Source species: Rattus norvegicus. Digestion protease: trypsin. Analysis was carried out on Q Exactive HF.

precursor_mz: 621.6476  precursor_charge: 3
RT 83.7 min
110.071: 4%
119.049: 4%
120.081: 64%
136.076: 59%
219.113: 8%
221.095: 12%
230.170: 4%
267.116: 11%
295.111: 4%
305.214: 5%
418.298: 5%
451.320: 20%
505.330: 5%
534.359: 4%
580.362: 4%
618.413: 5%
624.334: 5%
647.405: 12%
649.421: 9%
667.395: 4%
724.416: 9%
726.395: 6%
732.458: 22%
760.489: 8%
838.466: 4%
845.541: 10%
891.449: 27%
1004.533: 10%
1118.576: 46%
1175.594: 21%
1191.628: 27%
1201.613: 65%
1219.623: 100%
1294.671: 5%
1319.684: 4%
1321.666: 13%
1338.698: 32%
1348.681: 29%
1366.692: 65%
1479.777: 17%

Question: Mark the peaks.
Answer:
ion	m/z
imm F	120.08
imm Y	136.08
y2	221.10
int YM-CO	267.12
int YM	295.11
tag ion	305.21
b5	891.45
b6	1004.53
b7	1118.58
a8	1191.63
b8-H2O	1201.61
b8	1219.62
a9	1338.70
b9-H2O	1348.68
b9	1366.69
b10	1479.78

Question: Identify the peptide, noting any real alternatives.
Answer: [TMTpro]-RDEADINTFIYMA - 0.99

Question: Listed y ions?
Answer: y2.